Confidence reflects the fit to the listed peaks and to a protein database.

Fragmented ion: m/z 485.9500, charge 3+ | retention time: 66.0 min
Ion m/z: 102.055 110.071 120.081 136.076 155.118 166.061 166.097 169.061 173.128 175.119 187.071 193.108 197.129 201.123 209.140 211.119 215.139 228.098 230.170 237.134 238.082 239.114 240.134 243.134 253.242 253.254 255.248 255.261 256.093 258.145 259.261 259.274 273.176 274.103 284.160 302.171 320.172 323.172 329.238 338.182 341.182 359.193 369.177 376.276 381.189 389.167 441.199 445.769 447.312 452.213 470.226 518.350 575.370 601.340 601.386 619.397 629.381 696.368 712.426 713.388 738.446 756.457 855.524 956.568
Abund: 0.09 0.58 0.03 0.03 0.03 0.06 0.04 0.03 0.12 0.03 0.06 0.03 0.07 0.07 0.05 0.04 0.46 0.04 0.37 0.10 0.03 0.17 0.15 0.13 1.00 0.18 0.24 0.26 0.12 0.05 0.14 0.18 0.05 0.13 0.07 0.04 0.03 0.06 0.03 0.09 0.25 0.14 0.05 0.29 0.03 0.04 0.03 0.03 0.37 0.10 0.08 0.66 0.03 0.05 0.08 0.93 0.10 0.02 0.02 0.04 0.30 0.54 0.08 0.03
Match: IEGSLTVHTAAK[+229.1629]
How sure: near certain, 99%
PTMs: a TMT 6/10/11-plex tag on K12 | Elemental formula: C61[13C]4H111N16[15N]O20 | Precursor error: -1.0 ppm | Backbone bonds with an ion: 8 of 11 | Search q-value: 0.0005 | Organism: Mytilus galloprovincialis | Residues the ladder does not order: I1-E2, G3-L5
Assignments:
  102.055 E immonium
  110.071 H immonium
  169.061 int EG-H2O
  173.128 int SL-CO
  187.071 int EG
  201.123 int SL
  209.140 int VH-CO
  211.119 int HT-CO
  215.139 a2
  230.170 cleaved tag
  237.134 int VH
  239.114 int HT
  240.134 int GSL-H2O
  243.134 b2
  256.093 int EGS-H2O
  258.145 int GSL
  274.103 int EGS
  284.160 int SLT-H2O
  302.171 int SLT
  320.172 int TVH-H2O
  338.182 int TVH
  359.193 int GSLT
  369.177 b4-H2O
  376.276 y1
  381.189 int HTAA
  447.312 y2
  518.350 y3
  601.386 y4-H2O
  619.397 y4
  738.446 y5-H2O
  756.457 y5
  855.524 y6
  956.568 y7

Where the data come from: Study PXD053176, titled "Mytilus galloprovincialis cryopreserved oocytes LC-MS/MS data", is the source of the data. The sample derives from Mytilus galloprovincialis. The sample: material: oocytes; multiplexed conditions: seawater control, DMSO 1.5 M, ethylene glycol 1.5 M, each cryoprotectant with flash freezing or monitored slow freezing; fraction: 3. Digest: trypsin. Measurements were performed with LTQ Orbitrap Elite as the instrument.